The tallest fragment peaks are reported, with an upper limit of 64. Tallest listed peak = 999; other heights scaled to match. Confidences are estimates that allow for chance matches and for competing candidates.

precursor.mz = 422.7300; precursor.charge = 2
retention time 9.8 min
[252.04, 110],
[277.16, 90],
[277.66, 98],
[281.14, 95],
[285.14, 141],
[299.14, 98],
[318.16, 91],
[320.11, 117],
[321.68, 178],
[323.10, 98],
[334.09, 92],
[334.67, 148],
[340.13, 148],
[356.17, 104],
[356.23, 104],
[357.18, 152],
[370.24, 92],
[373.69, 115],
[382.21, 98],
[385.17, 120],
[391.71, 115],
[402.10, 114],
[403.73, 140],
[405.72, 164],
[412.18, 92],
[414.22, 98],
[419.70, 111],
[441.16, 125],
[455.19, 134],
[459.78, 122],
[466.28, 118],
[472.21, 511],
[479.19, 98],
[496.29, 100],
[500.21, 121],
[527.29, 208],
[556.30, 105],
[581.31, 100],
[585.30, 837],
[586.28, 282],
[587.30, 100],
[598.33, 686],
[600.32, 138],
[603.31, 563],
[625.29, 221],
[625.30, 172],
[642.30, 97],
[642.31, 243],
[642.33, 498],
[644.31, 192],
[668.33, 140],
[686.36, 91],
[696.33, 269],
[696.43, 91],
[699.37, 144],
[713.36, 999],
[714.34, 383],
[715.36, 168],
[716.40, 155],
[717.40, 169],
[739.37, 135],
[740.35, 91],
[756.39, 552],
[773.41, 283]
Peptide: AGLKNNDL [likely]; else QIREDAL [unlikely]
The fragments do not clearly separate these candidates.
Labelled peaks for the leading candidate: 357.18 [b7^2]; 370.24 [b4]; 414.22 [parent-17^2]; 466.28 [b5-18]; 472.21 [int KNND]; 581.31 [b6-17]; 585.30 [y5-18]; 586.28 [y5-17]; 598.33 [b6]; 603.31 [y5]; 696.33 [b7-17]; 699.37 [y6-17]; 713.36 [b7]; 716.40 [y6]; 756.39 [y7-17]; 773.41 [y7]

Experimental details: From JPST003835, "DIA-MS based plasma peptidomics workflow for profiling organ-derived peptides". Taxonomy: Mus musculus. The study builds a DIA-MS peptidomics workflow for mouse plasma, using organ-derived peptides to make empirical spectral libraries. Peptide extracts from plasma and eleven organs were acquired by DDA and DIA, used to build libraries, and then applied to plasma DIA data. Sample conditions: material: plasma; extract: endogenous peptide extract. Note that the peptides were measured with no protease digestion. Tandem mass spectra were obtained on timsTOF HT.